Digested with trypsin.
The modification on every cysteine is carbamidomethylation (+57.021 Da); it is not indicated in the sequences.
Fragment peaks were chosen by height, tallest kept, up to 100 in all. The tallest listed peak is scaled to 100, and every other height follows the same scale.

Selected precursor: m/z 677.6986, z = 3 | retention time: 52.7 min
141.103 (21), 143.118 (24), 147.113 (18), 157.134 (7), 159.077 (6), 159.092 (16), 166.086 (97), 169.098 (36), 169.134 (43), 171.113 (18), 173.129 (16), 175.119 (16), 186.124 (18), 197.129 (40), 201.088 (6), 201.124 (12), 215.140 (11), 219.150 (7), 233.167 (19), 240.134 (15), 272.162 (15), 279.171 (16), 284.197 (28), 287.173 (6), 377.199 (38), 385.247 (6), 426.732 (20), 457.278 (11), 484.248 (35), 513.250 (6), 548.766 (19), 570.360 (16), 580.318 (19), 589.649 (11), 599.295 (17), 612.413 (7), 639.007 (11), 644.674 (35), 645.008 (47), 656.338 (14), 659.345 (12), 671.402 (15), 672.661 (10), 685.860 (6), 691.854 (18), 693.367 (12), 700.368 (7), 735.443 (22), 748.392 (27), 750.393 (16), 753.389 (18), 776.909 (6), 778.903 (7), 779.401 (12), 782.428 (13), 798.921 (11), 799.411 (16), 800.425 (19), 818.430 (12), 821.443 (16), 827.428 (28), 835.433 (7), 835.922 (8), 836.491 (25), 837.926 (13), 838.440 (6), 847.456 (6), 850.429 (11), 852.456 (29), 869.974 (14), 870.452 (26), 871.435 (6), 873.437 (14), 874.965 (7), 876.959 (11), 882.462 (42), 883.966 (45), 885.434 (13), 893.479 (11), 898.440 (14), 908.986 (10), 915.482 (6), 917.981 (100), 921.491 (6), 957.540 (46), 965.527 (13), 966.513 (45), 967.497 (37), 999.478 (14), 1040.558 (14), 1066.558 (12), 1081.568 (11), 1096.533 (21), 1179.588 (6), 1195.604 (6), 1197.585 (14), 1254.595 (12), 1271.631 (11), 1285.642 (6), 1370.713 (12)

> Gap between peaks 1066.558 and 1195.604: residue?
Observed difference: 129.046. Matching residue: glutamate (E). Residue mass: 129.043.

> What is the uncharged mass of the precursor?
2030.074 Da, from (m/z − 1.00728) × 3.

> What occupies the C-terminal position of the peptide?
Phenylalanine, symbol F.

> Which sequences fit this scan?
  VPAAERIDVDETGKITGLF (prob. 95%)

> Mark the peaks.
y1 (166.086), a2 (169.134), b2 (197.129), PAA internal (240.134), ITG internal (272.162), y2 (279.171), TGK internal (287.173), ITGL internal (385.247), b8(2+) (426.732), y18(3+) (644.674), y18(3+)+i (645.008), y7 (735.443), y14(2+) (782.428), b8-NH3 (835.433), y8 (836.491), y15-H2O(2+) (837.926), y15-NH3(2+) (838.440), b8 (852.456), b17(2+) (876.959), y16(2+) (882.462), y17-H2O(2+) (908.986), y17(2+) (917.981), y9 (965.527), y18(2+) (966.513), b10 (1066.558), b11 (1195.604)